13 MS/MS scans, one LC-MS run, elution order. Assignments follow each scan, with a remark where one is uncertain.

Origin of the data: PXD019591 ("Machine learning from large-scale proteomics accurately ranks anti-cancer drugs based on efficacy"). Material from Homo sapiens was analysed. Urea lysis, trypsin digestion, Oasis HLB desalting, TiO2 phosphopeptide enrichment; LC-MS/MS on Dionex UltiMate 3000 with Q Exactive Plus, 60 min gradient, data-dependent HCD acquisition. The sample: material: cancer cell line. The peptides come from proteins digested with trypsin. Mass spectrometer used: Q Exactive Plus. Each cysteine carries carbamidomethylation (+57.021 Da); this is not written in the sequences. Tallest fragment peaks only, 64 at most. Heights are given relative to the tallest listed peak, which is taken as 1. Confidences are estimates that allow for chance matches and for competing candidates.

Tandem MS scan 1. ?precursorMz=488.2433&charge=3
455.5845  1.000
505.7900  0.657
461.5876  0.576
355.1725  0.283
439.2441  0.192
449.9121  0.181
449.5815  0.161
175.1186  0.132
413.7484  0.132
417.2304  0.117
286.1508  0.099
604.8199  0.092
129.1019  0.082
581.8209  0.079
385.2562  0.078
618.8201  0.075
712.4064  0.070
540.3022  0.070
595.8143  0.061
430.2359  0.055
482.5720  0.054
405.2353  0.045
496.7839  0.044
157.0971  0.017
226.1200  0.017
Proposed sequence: no reliable match

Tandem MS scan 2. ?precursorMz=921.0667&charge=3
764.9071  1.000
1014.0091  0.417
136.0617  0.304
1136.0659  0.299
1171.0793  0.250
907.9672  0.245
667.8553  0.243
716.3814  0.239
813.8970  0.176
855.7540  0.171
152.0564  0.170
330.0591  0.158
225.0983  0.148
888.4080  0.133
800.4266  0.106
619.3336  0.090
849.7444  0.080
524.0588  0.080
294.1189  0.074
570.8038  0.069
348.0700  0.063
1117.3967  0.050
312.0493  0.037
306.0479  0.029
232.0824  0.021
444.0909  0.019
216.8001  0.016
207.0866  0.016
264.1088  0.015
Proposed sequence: SHS[Phospho]GTSPDNTAPPPPPPRPQPSHS[Phospho]R [very low]; else SHSGTS[Phospho]PDNTAPPPPPPRPQPSHS[Phospho]R [very low]; else SHS[Phospho]GTSPDNTAPPPPPPRPQPS[Phospho]HSR [very low]; else SHSGTS[Phospho]PDNTAPPPPPPRPQPS[Phospho]HSR [very low]
Annotation for the first candidate:
- 813.8970: y14 2+
- 225.0983: b2
- 570.8038: y10-H3PO4 2+
- 619.3336: y11-H3PO4 2+
- 667.8553: y12-H3PO4 2+
- 716.3814: y13-H3PO4 2+
- 764.9071: y14-H3PO4 2+
- 800.4266: y15-H3PO4 2+
- 907.9672: y17-H3PO4 2+
- 1014.0091: y19-H3PO4 2+
- 207.0866: b2-H2O
- 294.1189: b3-H3PO4
- 1117.3967: b11-H2O
- 888.4080: prec-H3PO4 3+

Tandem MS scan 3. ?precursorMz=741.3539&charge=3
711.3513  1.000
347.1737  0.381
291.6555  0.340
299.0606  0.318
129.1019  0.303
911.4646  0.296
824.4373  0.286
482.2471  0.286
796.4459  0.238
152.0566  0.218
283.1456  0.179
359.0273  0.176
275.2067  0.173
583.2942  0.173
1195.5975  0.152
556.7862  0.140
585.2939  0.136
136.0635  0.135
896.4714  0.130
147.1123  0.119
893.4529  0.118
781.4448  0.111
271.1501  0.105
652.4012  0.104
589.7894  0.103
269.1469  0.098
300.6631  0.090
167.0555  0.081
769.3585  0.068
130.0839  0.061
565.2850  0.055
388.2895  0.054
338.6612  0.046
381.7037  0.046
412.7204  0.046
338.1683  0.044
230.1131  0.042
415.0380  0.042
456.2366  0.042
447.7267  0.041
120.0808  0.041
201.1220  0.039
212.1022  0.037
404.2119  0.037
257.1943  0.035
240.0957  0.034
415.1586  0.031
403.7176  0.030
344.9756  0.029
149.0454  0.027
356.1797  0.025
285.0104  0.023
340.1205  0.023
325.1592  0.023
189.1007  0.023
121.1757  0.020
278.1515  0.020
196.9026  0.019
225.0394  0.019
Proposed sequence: RNPNTQLSTS[Phospho]FDETYIKK [medium]; else RNPNTQLST[Phospho]SFDETYIKK [very low]
Annotation for the first candidate:
- 147.1123: y1
- 275.2067: y2
- 388.2895: y3
- 652.4012: y5
- 781.4448: y6
- 896.4714: y7
- 271.1501: b2
- 482.2471: b4
- 583.2942: b5
- 711.3513: b6
- 356.1797: b6 2+
- 824.4373: b7
- 412.7204: b7 2+
- 911.4646: b8
- 456.2366: b8 2+
- 129.1019: y1-H2O
- 130.0839: y1-NH3
- 257.1943: y2-H2O
- 556.7862: y9-H3PO4 2+
- 565.2850: b5-H2O
- 283.1456: b5-H2O 2+
- 347.1737: b6-H2O 2+
- 403.7176: b7-H2O 2+
- 404.2119: b7-NH3 2+
- 893.4529: b8-H2O
- 447.7267: b8-NH3 2+
- 796.4459: a7
- 201.1220: internal LS
- 212.1022: internal NP
- 230.1131: internal TQ
- 120.0808: immonium F

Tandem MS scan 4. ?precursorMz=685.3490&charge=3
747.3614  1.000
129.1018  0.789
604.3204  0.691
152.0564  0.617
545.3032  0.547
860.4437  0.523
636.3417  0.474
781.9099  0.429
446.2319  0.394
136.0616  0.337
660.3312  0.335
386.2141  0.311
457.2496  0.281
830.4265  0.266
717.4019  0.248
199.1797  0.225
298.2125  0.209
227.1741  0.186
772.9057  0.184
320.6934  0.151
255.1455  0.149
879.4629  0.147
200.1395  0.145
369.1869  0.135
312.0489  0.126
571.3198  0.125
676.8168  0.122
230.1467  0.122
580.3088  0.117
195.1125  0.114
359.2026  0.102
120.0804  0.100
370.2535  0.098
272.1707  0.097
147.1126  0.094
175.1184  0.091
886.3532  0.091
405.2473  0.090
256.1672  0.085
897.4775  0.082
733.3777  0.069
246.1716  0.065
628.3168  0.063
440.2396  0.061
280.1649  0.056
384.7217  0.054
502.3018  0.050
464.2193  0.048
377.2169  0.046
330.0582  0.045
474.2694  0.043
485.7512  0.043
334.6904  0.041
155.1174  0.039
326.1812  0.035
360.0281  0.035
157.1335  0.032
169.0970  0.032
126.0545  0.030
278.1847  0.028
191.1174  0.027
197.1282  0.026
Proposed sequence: KAPPPPIS[Phospho]PTQLSDVSSPR [fairly high]; else KAPPPPISPT[Phospho]QLSDVSSPR [very low]
Monoisotopic mass: 2053.0245 Da
Order taken from the database: K1-A2, P3-Q11
Annotation for the first candidate:
- 175.1184: y1
- 272.1707: y2
- 359.2026: y3
- 446.2319: y4
- 545.3032: y5
- 660.3312: y6
- 747.3614: y7
- 860.4437: y8
- 200.1395: b2
- 255.1455: y2-NH3
- 485.7512: y9-H2O 2+
- 628.3168: y12-H3PO4 2+
- 733.3777: y14-H3PO4 2+
- 781.9099: y15-H3PO4 2+
- 280.1649: b3-NH3
- 377.2169: b4-NH3
- 474.2694: b5-NH3
- 571.3198: b6-NH3
- 405.2473: internal PPPI
- 502.3018: internal PPPPI

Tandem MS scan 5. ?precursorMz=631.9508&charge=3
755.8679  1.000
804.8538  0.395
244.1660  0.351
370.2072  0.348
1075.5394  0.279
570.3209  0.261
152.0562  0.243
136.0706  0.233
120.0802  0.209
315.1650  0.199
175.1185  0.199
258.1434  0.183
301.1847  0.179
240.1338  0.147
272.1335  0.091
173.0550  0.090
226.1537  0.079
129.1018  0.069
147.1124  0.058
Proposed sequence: no peptide assigned

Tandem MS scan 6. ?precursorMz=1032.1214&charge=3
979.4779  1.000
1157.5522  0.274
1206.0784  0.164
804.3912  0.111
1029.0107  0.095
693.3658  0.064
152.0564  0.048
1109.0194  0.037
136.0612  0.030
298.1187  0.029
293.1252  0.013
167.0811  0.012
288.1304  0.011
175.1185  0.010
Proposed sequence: EWGSGS[Phospho]PPCVPGPQEGLRPMSDSVGGAFR [medium]; else EWGS[Phospho]GSPPCVPGPQEGLRPMSDSVGGAFR [very low]
Annotation for the first candidate:
- 175.1185: y1
- 693.3658: y7
- 979.4779: y19 2+
- 1029.0107: y20 2+
- 1109.0194: y21 2+
- 1157.5522: y22 2+
- 1206.0784: y23 2+
- 298.1187: b2-H2O
- 288.1304: a2

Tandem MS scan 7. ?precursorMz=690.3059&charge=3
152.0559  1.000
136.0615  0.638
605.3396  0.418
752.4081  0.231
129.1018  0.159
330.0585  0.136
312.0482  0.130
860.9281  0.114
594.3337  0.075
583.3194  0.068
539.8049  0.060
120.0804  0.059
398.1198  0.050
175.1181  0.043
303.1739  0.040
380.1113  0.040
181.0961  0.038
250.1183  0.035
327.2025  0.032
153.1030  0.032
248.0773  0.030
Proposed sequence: T[Phospho]PS[Phospho]SEEISPTKFPGLYR [very low]; else T[Phospho]PSS[Phospho]EEISPTKFPGLYR [very low]; else T[Phospho]PSSEEIS[Phospho]PTKFPGLYR [very low]
Annotation for the first candidate:
- 175.1181: y1
- 605.3396: y5
- 303.1739: y5 2+
- 752.4081: y6
- 539.8049: y9 2+
- 583.3194: y10 2+
- 181.0961: b2-H3PO4
- 327.2025: internal PTK
- 120.0804: immonium F

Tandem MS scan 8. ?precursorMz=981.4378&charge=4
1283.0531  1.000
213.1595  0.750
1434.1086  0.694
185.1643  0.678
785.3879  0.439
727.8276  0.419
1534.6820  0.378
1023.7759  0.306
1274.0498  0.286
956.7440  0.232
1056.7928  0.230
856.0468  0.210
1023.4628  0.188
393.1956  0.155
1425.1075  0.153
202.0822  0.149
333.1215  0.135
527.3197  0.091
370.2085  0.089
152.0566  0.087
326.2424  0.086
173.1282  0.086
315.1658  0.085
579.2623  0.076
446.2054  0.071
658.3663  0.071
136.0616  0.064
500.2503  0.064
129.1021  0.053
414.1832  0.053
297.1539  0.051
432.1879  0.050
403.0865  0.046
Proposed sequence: VILSNMVSISSEPFGHLVDDDDIS[Phospho]DQEDHRSEEK [fairly high]
Monoisotopic mass: 3921.7252 Da
Order taken from the database: V1-I2, S4-N5, V7-D25, Q26-D28, H29-K34
Annotation:
- 785.3879: y6
- 393.1956: y6 2+
- 579.2623: y9 2+
- 213.1595: b2
- 326.2424: b3
- 527.3197: b5
- 658.3663: b6
- 129.1021: y1-H2O
- 727.8276: y12-H3PO4 2+
- 1283.0531: y22-H3PO4 2+
- 1534.6820: y27-H3PO4 2+
- 185.1643: a2
- 202.0822: internal SN
- 297.1539: internal LSN-H2O
- 315.1658: internal LSN
- 333.1215: internal SNM
- 432.1879: internal SNMV
- 446.2054: internal LSNM

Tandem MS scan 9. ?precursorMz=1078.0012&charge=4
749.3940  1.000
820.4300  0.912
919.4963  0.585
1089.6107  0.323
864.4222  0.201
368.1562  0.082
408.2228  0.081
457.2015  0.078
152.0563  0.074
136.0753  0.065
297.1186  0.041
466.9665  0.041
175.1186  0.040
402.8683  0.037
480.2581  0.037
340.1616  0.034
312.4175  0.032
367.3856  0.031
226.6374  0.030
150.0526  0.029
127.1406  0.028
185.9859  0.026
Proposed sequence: no reliable match

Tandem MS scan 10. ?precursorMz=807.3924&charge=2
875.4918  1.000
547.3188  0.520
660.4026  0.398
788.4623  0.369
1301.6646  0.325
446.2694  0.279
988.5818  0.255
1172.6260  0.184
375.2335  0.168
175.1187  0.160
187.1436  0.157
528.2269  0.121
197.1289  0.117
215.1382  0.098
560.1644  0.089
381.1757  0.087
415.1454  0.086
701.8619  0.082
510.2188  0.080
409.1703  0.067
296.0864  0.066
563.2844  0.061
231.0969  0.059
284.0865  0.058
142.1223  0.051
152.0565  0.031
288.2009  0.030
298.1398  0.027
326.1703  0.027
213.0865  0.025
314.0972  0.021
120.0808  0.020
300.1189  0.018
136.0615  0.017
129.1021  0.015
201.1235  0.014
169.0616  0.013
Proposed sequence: ITES[Phospho]DLSQLTASIR [high]
Monoisotopic mass: 1612.7709 Da
Order taken from the database: I1-T2, E3-D5
Annotation:
- 175.1187: y1
- 288.2009: y2
- 375.2335: y3
- 446.2694: y4
- 547.3188: y5
- 660.4026: y6
- 788.4623: y7
- 875.4918: y8
- 988.5818: y9
- 215.1382: b2
- 1172.6260: y11-H3PO4
- 1301.6646: y12-H3PO4
- 701.8619: y13-H3PO4 2+
- 197.1289: b2-H2O
- 326.1703: b3-H2O
- 528.2269: b5-H3PO4
- 187.1436: a2
- 201.1235: internal LS
- 213.0865: internal TE-H2O
- 231.0969: internal TE

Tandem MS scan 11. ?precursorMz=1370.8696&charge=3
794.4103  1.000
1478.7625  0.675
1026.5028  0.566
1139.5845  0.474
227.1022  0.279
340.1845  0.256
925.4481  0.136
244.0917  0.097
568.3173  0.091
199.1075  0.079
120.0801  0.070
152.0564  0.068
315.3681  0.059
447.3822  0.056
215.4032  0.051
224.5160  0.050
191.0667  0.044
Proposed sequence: DQCCS[Phospho]GKGDMSDEDDENEFFDAPEIITMPENLGHK [very low]; else DQCCSGKGDMS[Phospho]DEDDENEFFDAPEIITMPENLGHK [very low]
Annotation for the first candidate:
- 568.3173: y5
- 794.4103: y7
- 925.4481: y8
- 1026.5028: y9
- 1139.5845: y10
- 1478.7625: y13
- 244.0917: b2
- 199.1075: internal PE-CO
- 227.1022: internal PE
- 340.1845: internal PEI
- 120.0801: immonium F

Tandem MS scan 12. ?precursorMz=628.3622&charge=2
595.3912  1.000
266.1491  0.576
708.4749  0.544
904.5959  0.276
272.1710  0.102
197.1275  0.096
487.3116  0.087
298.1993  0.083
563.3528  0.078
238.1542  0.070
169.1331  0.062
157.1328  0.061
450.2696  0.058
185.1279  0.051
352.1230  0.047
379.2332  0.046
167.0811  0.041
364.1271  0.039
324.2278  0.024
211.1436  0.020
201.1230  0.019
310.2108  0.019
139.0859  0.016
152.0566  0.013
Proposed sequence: ALS[Phospho]PVIPLIPR [high]
Monoisotopic mass: 1254.7101 Da
Order taken from the database: A1-L2, P4-V5, P7-I9, P10-R11
Annotation:
- 272.1710: y2
- 595.3912: y5
- 298.1993: y5 2+
- 708.4749: y6
- 904.5959: y8
- 185.1279: b2
- 352.1230: b3
- 487.3116: y9-H3PO4 2+
- 450.2696: b5-H3PO4
- 563.3528: b6-H3PO4
- 157.1328: a2
- 169.1331: internal PV-CO
- 197.1275: internal PV
- 211.1436: internal IP
- 310.2108: internal PVI
- 324.2278: internal IPL
- 364.1271: internal S[Phospho]PV

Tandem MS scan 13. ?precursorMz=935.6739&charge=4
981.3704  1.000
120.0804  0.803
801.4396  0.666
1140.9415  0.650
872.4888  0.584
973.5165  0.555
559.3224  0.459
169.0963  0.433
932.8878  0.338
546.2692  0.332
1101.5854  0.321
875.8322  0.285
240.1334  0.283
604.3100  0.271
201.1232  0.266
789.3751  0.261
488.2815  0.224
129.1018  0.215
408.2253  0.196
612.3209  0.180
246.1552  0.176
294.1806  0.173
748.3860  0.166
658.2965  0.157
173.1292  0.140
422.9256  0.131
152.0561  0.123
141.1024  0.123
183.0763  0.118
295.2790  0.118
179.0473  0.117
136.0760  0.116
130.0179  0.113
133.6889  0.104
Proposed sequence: S[Phospho]RAPGPRDTDDDEEEPDPYGFIVQTAEIAEIAR [medium]; else SRAPGPRDT[Phospho]DDDEEEPDPYGFIVQTAEIAEIAR [very low]
Annotation for the first candidate:
- 246.1552: y2
- 488.2815: y4
- 559.3224: y5
- 801.4396: y7
- 872.4888: y8
- 973.5165: y9
- 1101.5854: y10
- 875.8322: b15 2+
- 932.8878: b17-H3PO4 2+
- 141.1024: internal AP-CO
- 169.0963: internal AP
- 120.0804: immonium F
- 136.0760: immonium Y